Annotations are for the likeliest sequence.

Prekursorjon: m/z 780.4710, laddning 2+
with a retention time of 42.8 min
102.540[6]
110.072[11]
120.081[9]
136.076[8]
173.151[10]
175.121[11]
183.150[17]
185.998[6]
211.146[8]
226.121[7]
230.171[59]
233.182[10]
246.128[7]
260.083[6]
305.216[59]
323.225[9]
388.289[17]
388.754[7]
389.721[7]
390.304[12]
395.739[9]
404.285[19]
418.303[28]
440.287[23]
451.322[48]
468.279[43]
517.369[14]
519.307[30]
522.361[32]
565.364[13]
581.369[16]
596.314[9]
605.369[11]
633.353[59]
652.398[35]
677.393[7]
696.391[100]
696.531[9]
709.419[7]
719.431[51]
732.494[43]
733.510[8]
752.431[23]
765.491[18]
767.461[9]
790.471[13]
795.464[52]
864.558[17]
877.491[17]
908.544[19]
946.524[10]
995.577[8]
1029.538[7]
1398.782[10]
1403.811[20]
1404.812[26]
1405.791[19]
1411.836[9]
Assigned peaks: y1 +K[+304.2071] = 451.32 | y2 +N = 565.36 | y3 +S = 652.40 | y4 +I = 765.49 | y5 +V = 864.56 | b1 +[+304.2071]-Y = 468.28 | b2 +L = 581.37 | b3 +D = 696.39 | b4 +V = 795.46 | b5 +I = 908.54 | b6 +S = 995.58 | a1 = 440.29 | a4 = 767.46 | imm Y = 136.08 | cleaved tag = 305.22
Top candidate: [+304.2071]-YLDVISNK[+304.2071]
ID confidence: confident
PTMs: a TMTpro tag on the N-terminus and a TMTpro tag on K8
Error: +3.8 ppm
Backbone bonds with an ion: 7 of 7
Precursor neutral mass: 1558.927 Da
Stretches of unproven order: none

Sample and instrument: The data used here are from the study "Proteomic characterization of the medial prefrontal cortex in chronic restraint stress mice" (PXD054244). The sample under study is from Mus musculus. Sample conditions: material: medial prefrontal cortex. Protein digestion was performed with trypsin. Instrument: Orbitrap Fusion Lumos.